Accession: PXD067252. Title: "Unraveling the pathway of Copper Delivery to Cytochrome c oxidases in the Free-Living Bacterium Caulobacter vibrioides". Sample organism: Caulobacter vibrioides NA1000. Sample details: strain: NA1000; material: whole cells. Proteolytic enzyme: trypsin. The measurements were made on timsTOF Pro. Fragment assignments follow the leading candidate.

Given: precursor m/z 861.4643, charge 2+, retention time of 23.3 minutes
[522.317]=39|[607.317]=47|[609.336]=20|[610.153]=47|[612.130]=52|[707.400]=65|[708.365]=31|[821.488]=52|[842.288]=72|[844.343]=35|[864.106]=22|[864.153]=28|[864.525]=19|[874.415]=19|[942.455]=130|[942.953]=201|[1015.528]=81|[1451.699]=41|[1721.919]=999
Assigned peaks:
522.317,y4
707.400,y7 +AGG
607.317,b6
708.365,b7 +T
1015.528,b10 +GHL
1721.919,prec
Best match: GVIAHETGHLAGGHPIR
Chance of being right: 0.90
Mods: none; Chemical formula: C75H120N26O21; Intensity explained: 63%; Protein match: Zinc metalloprotease (CCNA_01955, A0A0H3C7U4); Location: 107-123; Taxon: Caulobacter vibrioides; Residues whose order the peaks leave open: G1-E6, G8-L10, A11-G13, H14-R17